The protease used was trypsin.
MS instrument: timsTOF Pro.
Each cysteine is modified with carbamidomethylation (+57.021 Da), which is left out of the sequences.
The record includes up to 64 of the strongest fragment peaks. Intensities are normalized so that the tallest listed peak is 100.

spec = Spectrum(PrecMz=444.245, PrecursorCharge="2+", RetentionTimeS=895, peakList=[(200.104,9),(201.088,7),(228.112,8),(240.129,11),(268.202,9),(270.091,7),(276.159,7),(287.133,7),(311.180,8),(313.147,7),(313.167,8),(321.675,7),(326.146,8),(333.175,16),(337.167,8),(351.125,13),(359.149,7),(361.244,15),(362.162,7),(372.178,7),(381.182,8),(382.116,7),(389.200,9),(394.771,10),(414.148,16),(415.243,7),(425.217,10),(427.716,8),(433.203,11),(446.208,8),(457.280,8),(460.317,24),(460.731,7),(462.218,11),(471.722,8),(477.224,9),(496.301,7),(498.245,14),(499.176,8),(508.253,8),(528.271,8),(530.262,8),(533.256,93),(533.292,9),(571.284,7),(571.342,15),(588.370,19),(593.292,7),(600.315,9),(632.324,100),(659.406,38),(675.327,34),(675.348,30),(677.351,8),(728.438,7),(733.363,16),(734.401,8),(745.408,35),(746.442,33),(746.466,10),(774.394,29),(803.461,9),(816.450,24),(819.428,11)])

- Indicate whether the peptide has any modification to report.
  No.

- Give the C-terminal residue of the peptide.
  Lysine [K].

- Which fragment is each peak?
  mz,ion
632.324,y6
533.256,y5
745.408,y7
816.450,y8
333.175,y3
462.218,y4
276.159,y2

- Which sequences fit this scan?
  * AALVAEGEK	99%